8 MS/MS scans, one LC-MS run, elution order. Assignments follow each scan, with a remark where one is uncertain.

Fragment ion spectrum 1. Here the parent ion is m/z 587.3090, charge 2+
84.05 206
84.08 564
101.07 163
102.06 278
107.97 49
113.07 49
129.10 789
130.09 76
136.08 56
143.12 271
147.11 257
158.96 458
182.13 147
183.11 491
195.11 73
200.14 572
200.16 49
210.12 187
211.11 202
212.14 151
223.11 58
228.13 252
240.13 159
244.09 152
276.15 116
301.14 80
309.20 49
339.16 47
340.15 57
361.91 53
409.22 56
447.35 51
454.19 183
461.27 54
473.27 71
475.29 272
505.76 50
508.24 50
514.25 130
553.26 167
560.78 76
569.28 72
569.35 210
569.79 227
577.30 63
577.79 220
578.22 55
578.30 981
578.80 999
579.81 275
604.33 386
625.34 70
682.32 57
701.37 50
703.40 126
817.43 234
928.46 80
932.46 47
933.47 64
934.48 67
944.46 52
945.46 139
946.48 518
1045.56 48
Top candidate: QVENVEGK(+14.02)EK
Reliability: likely, 75%
Also possible: QVENVE(+14.02)GKEK, long shot, 10%
Positional isomers that this scan does not fully resolve.
Fragment assignments, taking the likeliest candidate:
- 84.05: immonium E-H2O
- 84.08: immonium K-NH3
- 101.07: a1
- 102.06: immonium E
- 129.10: y1-H2O
- 130.09: y1-NH3
- 147.11: y1
- 200.14: a2
- 210.12: b2-H2O
- 211.11: b2-NH3
- 228.13: b2
- 244.09: EN internal
- 276.15: y2
- 339.16: b3-H2O
- 340.15: b3-NH3
- 409.22: y7 2+
- 454.19: b4-NH3
- 475.29: y4
- 514.25: b9 2+
- 553.26: b5-NH3
- 578.30: precursor-H2O 2+
- 578.80: precursor-NH3 2+
- 604.33: y5
- 703.40: y6
- 817.43: y7
- 928.46: y8-H2O
- 946.48: y8
- 1045.56: y9

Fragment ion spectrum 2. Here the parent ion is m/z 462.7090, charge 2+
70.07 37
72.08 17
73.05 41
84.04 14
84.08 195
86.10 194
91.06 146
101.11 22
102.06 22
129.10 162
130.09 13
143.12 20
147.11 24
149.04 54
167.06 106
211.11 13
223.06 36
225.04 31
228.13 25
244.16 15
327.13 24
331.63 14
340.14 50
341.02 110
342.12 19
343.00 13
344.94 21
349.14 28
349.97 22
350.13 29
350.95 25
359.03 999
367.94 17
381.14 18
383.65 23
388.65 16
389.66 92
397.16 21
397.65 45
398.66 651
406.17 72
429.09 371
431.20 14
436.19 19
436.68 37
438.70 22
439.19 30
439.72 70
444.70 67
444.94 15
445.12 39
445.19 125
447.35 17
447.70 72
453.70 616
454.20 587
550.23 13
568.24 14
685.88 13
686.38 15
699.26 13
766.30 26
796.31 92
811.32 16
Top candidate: not identified

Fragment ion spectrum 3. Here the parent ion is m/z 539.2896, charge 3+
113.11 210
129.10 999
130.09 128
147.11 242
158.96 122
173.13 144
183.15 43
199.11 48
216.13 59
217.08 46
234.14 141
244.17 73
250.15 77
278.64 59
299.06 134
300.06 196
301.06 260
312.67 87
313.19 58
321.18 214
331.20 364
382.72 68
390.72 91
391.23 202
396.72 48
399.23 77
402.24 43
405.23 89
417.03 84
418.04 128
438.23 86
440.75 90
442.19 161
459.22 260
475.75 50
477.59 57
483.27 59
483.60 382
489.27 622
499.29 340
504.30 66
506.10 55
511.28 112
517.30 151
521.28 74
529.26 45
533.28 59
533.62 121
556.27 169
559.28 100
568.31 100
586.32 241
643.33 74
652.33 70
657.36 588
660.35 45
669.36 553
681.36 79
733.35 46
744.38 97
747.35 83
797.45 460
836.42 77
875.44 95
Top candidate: KSENPIK(+162.05)ASPAPSK
Reliability: very likely, 90%
Cleavages seen: 12 of 13
Fragment assignments:
- 129.10: y1-H2O
- 130.09: y1-NH3
- 147.11: y1
- 199.11: b2-NH3
- 216.13: b2
- 234.14: y2
- 250.15: y5 2+
- 278.64: b5 2+
- 313.19: y3-H2O
- 331.20: y3
- 402.24: y4
- 442.19: b4-NH3
- 459.22: b4
- 499.29: y5
- 533.28: precursor-H2O 3+
- 533.62: precursor-NH3 3+
- 556.27: b5
- 568.31: y6-H2O
- 586.32: y6
- 643.33: b11 2+
- 652.33: b6-NH3
- 657.36: y7
- 669.36: b6
- 744.38: y13 2+

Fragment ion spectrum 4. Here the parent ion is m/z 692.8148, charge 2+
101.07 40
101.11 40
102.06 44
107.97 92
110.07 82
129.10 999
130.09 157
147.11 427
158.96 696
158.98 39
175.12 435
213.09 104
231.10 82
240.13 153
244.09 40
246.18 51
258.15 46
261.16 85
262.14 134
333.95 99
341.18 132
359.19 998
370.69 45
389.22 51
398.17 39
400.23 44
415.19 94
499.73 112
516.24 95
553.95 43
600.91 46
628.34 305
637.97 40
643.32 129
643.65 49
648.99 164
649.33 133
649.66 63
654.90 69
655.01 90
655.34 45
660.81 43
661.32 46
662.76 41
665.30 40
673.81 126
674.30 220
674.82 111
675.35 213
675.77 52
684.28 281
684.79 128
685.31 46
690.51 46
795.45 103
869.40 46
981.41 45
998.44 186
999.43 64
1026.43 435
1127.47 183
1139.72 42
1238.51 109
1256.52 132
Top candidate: KEEEN(-17.03)ENGIPDK
Reliability: long shot, 35%
Also possible: KEEENEN(-17.03)GIPDK, long shot, 35%
Positional isomers that this scan does not fully resolve.
Fragment assignments, taking the likeliest candidate:
- 101.11: a1
- 102.06: immonium E
- 129.10: y1-H2O
- 130.09: y1-NH3
- 147.11: y1
- 240.13: b2-H2O
- 258.15: b2
- 262.14: y2
- 341.18: y3-H2O
- 359.19: y3
- 499.73: y9 2+
- 869.40: y8
- 981.41: y9-NH3
- 998.44: y9
- 1026.43: b9
- 1127.47: y10
- 1238.51: b11
- 1256.52: y11

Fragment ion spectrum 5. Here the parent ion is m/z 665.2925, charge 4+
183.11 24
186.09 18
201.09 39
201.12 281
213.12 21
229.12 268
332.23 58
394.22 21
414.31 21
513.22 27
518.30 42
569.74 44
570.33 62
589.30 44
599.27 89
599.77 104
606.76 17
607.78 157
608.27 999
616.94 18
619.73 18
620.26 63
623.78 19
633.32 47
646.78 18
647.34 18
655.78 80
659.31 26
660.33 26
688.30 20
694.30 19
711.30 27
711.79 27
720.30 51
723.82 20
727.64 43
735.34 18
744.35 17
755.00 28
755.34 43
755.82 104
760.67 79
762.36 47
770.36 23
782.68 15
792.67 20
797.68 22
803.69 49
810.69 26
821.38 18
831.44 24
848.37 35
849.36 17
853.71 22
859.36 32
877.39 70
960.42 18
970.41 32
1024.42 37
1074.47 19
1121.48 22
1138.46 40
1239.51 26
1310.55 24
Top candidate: VEVTK(+162.05)DEGQAEATNM(+15.99)DEDADGKK
Reliability: very likely, 90%
Cleavages seen: 15 of 22
Fragment assignments:
- 201.12: a2
- 229.12: b2
- 332.23: y3
- 518.30: y5
- 569.74: y10 2+
- 620.26: y11 2+
- 623.78: y12-CH4SO 2+
- 633.32: y6
- 646.78: y12-H2O 2+
- 655.78: y12 2+
- 688.30: y13-CH4SO 2+
- 711.30: y13-H2O 2+
- 711.79: y13-NH3 2+
- 720.30: y13 2+
- 723.82: y14-CH4SO 2+
- 744.35: y7-H2O
- 755.82: y14 2+
- 762.36: y7
- 810.69: y21 3+
- 848.37: y16 2+
- 853.71: y22 3+
- 877.39: y8
- 960.42: y9-CH4SO
- 970.41: y18 2+
- 1024.42: y9
- 1074.47: y10-CH4SO
- 1138.46: y10
- 1239.51: y11
- 1310.55: y12

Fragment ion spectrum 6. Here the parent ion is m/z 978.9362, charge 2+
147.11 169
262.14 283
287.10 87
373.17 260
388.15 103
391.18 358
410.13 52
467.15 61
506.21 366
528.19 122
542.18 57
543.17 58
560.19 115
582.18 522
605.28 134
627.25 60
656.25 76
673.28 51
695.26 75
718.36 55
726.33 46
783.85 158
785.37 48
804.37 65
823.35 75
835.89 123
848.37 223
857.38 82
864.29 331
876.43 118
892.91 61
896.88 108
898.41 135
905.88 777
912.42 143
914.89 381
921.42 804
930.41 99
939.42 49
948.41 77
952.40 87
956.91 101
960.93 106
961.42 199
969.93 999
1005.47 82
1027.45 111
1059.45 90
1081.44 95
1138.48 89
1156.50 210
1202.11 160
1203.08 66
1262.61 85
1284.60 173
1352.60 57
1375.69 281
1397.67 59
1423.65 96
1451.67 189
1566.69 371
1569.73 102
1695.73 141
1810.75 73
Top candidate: DGNTGDIKEEGTLVDEDK, carrying a sodium ion in place of a proton (+21.982 Da) at an undetermined site
Reliability: very likely, 90%
Fragment assignments:
- 147.11: y1
- 262.14: y2
- 287.10: b3
- 373.17: y3-H2O
- 388.15: b4
- 391.18: y3
- 410.13: NTGD(+21.98) internal
- 506.21: y4
- 582.18: b6
- 605.28: y5
- 695.26: b7
- 718.36: y6
- 726.33: b14 2+
- 783.85: b15 2+
- 785.37: y14 2+
- 823.35: b8
- 835.89: y15 2+
- 848.37: b16 2+
- 876.43: y8
- 892.91: y16 2+
- 896.88: b17-H2O 2+
- 905.88: b17 2+
- 912.42: y17-H2O 2+
- 921.42: y17 2+
- 952.40: b9
- 969.93: precursor-H2O 2+
- 1005.47: y9
- 1081.44: b10
- 1262.61: y11
- 1352.60: b13
- 1375.69: y12
- 1451.67: b14
- 1566.69: b15
- 1569.73: y14
- 1695.73: b16
- 1810.75: b17

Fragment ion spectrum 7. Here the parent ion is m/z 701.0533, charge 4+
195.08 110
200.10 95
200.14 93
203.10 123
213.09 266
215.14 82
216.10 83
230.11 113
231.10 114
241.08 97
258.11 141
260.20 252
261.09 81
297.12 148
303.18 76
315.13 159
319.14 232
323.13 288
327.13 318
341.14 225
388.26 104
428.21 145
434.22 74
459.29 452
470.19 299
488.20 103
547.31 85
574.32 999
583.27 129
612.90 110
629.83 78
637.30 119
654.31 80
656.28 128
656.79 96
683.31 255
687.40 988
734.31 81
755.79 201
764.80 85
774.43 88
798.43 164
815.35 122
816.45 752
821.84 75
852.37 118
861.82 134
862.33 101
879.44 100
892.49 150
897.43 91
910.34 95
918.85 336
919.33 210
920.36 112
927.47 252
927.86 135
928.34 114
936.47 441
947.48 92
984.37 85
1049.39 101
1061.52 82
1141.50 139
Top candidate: ETQELAKDEDMAEPDNMEIDAQIK plus a potassium ion in place of a proton (+37.956 Da), site not determined
Reliability: very likely, 90%
Fragment assignments:
- 200.10: AQ internal
- 200.14: AK internal
- 203.10: a2
- 213.09: b2-H2O
- 230.11: TQ internal
- 231.10: b2
- 258.11: QE internal
- 260.20: y2
- 261.09: ME internal
- 315.13: DAQ internal
- 327.13: PDN internal
- 341.14: b3-H2O
- 388.26: y3
- 459.29: y4
- 470.19: b4-H2O
- 488.20: b4
- 574.32: y5
- 583.27: b5-H2O
- 637.30: y11 2+
- 654.31: b6-H2O
- 687.40: y6
- 734.31: y19 3+
- 755.79: b13-H2O 2+
- 764.80: b13 2+
- 798.43: y7-H2O
- 816.45: y7
- 821.84: y14 2+
- 897.43: b8-H2O
- 918.85: b16-H2O 2+
- 927.86: b16 2+
- 947.48: y8
- 984.37: b17-H2O 2+
- 1049.39: b18-NH3 2+
- 1061.52: y9
- 1141.50: b10-H2O

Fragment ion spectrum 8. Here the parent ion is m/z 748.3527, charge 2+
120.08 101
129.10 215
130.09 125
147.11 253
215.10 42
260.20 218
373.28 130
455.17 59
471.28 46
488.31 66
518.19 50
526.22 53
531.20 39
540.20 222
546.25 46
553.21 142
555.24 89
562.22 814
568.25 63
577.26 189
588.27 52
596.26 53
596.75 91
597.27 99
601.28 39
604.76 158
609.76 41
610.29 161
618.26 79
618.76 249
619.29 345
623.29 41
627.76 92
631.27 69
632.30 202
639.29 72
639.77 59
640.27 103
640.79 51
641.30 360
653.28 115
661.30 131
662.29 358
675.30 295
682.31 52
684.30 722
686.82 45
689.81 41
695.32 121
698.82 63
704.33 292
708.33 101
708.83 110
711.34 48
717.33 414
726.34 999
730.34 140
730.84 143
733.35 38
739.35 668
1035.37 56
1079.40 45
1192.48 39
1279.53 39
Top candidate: unassigned

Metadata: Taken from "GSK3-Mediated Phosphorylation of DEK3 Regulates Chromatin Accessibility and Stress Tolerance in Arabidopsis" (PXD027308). Source organism: Arabidopsis thaliana. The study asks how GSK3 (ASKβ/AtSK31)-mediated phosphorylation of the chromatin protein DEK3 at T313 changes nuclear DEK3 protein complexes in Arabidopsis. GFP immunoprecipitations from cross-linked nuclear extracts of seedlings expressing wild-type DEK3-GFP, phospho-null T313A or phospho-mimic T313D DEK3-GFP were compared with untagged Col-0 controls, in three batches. Proteolytic enzyme: trypsin. MS2 spectra: HCD, acquired on Q Exactive.